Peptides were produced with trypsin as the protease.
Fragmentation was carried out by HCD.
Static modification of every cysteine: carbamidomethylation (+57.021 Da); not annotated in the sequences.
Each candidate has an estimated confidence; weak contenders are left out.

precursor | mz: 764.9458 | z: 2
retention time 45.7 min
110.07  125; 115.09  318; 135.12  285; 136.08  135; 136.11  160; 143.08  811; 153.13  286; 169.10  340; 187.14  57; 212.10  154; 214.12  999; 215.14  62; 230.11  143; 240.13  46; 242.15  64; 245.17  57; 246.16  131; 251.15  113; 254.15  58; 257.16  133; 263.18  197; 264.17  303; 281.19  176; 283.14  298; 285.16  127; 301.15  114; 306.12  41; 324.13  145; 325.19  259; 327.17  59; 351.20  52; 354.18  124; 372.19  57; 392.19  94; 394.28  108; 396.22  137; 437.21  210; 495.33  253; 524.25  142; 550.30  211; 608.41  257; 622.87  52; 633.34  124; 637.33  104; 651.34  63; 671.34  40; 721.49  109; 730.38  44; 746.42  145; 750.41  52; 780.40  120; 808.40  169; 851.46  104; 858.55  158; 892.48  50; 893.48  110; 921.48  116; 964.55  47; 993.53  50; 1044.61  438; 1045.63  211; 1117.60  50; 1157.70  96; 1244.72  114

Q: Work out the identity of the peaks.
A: 110.07 [immonium H], 115.09 [a_2], 135.12 [y_1-H2O], 136.11 [y_1-NH3], 143.08 [b_2], 153.13 [y_1], 187.14 [LT-CO internal], 212.10 [AAS-H2O internal], 214.12 [b_3], 215.14 [LT internal], 230.11 [AAS internal], 242.15 [LQ internal], 251.15 [HI internal], 257.16 [a_4], 263.18 [y_2-H2O], 264.17 [y_2-NH3], 281.19 [y_2], 285.16 [b_4], 301.15 [AAAS internal], 306.12 [GEH-H2O internal], 324.13 [GEH internal], 354.18 [b_5-H2O], 372.19 [b_5], 394.28 [y_3], 437.21 [LGEH internal], 495.33 [y_4], 608.41 [y_5], 622.87 [y_11²⁺], 671.34 [b_8], 721.49 [y_6], 780.40 [a_9], 808.40 [b_9], 858.55 [y_7], 893.48 [a_10], 921.48 [b_10], 1044.61 [y_9], 1117.60 [b_12-H2O], 1157.70 [y_10], 1244.72 [y_11]

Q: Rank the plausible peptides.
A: AAAASLGEHILTLQK[Label:13C(6)]
Posterior probability: 99%
Also possible: none found

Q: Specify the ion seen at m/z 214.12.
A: It is b_3 at m/z 214.12: the first 3 residues (AAA), charge 1+.

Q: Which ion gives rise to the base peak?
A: m/z 214.12 is b_3: the first 3 residues (AAA), charge 1+.

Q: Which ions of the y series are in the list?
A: y1, y2, y3, y4, y5, y6, y7, y9, y10 and y11.

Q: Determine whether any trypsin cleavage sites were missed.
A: Count: 0.